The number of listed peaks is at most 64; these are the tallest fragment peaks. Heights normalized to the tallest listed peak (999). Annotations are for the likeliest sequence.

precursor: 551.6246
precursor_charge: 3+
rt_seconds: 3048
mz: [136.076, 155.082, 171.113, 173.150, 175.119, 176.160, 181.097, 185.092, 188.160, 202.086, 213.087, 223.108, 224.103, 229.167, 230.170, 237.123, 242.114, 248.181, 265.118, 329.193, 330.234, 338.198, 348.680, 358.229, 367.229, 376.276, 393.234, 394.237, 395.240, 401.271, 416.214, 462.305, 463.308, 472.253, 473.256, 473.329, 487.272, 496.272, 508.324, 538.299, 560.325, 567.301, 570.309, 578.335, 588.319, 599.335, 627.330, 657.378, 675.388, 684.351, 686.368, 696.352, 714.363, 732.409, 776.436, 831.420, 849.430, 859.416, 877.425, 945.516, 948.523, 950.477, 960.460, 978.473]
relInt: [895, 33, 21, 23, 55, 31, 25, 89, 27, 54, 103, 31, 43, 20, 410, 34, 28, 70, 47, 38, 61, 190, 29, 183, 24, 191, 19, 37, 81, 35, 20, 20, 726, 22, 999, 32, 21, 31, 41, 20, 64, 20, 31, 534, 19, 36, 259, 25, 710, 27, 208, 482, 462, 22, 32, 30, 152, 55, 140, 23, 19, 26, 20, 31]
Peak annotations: immonium Y = 136.076, internal-PG = 155.082, internal-DP-CO = 185.092, internal-DP = 213.087, internal-PGS-H2O = 224.103, cleaved tag = 230.170, internal-YT-CO = 237.123, internal-PGS = 242.114, internal-YT = 265.118, y4-H2O++ = 329.193, a1 = 330.234, y4++ = 338.198, b1 = 358.229, y1 = 376.276, y2 = 463.308, b2 = 473.256, y3-H2O = 560.325, b3 = 570.309, y3 = 578.335, a4 = 599.335, b4 = 627.330, y4-H2O = 657.378, y4 = 675.388, a5 = 686.368, b5-H2O = 696.352, b5 = 714.363, y5 = 776.436, a6 = 849.430, b6-H2O = 859.416, b6 = 877.425, a7 = 950.477, b7-H2O = 960.460, b7 = 978.473
Best match: [+229.1629]-QDPGSYTPDSK[+229.1629] (prob. 99%)
Monoisotopic mass: 1651.8459 Da
Error: +3.7 ppm
Backbone bonds with an ion: 10 of 10
Protein match: Membrane protein MLC1 (Mlc1, Q8VHK5)
Position in protein: 29-39
Taxon: Mus musculus
Observed mass: 1651.852 Da
Residues whose order the peaks leave open: none

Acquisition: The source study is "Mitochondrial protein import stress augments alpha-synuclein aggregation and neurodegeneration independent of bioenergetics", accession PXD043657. This sample is of Mus musculus origin. Mouse model of Parkinson disease expressing A53T alpha-synuclein was compared with the same model carrying a mild mitochondrial protein import clogger (Ant1 mutant). Detergent-insoluble fractions of spinal cord were analysed by TMT proteomics to find co-aggregating mitochondrial proteins. Sample details: material: spinal cord, Triton X-100 insoluble fraction; extract: 0.5% Triton X-100 insoluble fraction. Cleaved with trypsin. The mass spectrometer was Orbitrap Fusion Lumos.